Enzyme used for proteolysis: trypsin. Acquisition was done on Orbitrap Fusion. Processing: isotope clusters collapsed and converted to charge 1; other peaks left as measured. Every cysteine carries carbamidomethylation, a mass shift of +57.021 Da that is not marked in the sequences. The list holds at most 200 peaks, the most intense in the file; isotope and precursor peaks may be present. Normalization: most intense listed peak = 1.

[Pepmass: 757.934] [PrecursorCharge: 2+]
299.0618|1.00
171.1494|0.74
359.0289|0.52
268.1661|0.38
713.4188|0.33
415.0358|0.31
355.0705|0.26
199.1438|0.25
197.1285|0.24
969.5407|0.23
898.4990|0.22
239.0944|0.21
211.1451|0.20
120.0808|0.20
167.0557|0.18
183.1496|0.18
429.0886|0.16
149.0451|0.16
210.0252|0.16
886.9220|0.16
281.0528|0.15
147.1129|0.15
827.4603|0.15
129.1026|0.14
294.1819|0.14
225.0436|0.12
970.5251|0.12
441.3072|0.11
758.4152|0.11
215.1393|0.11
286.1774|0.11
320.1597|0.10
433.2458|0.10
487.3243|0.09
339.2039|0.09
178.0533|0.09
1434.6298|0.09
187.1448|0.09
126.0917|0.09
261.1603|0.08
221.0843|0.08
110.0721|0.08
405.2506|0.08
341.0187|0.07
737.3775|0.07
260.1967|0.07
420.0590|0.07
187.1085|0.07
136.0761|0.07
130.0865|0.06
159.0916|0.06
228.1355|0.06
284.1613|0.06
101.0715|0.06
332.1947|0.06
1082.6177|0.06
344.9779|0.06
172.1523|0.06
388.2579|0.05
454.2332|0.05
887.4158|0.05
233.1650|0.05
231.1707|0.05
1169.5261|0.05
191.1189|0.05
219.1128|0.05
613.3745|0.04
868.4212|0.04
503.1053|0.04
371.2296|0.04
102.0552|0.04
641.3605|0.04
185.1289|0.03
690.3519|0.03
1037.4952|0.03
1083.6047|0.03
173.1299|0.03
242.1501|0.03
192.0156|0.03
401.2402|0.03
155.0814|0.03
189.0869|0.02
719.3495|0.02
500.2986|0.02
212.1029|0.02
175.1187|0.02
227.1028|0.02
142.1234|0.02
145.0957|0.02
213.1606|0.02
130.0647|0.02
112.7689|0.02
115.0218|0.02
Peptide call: LTAFLAANPEVQLK
Probability: 0.99
Monoisotopic mass: 1513.8504 Da; Neutral mass: 1513.853 Da
Identified fragments: 147.1129 y1+, 260.1967 y2+, 388.2579 y3+, 487.3243 y4+, 713.4188 y6+, 827.4603 y7+, 898.4990 y8+, 969.5407 y9+, 1082.6177 y10+, 215.1393 b2+, 286.1774 b3+, 433.2458 b4+, 129.1026 y1-H2O+, 130.0865 y1-NH3+, 371.2296 y3-NH3+, 197.1285 b2-H2O+, 268.1661 b3-H2O+, 187.1448 a2+, 405.2506 a4+, 320.1597 int TAF, 332.1947 int AFL, 454.2332 int PEVQ, 101.0715 Imm-Q, 102.0552 Imm-E, 120.0808 Imm-F